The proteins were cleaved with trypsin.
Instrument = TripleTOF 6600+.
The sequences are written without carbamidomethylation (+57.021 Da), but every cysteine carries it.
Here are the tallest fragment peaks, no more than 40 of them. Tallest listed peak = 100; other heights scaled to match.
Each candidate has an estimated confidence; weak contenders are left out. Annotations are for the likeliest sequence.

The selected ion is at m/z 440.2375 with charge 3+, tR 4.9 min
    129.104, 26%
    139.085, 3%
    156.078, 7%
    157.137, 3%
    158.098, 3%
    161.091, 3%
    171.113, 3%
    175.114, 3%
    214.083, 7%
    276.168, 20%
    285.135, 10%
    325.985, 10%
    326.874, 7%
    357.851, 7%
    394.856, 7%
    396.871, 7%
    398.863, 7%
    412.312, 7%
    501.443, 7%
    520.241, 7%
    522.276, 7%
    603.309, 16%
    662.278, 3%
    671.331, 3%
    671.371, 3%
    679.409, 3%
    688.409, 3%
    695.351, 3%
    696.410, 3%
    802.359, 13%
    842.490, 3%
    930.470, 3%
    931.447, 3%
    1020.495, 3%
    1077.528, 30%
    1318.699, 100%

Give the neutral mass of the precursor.
Using (m/z − 1.00728) × 3, the mass is 1317.691 Da.

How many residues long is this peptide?
Length: 12 residues.

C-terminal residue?
Arginine (R)

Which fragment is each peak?
y2 = 276.168, y4 = 520.241, y9 = 1020.495, y10 = 1077.528, y11++ = 603.309, b7 = 671.371, b10++ = 522.276, y7-H2O = 802.359, prec = 1318.699

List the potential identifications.
LKGLSGDKEDTR
Match probability: 99%